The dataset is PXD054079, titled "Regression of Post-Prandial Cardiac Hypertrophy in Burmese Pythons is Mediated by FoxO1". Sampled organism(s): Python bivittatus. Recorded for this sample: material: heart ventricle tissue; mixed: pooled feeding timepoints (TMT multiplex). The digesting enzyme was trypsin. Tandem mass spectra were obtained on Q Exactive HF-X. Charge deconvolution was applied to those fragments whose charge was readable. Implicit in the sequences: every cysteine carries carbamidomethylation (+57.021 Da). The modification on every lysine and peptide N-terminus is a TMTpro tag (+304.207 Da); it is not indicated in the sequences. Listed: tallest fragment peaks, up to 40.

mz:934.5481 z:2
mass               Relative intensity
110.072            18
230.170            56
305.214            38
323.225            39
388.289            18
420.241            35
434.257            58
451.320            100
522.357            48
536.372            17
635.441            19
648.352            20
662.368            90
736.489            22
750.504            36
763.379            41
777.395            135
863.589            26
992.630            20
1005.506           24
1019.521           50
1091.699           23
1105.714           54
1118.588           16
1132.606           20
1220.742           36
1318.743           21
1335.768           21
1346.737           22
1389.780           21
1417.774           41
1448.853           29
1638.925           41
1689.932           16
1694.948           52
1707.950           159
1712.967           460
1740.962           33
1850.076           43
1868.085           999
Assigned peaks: -
Peptide: no confident match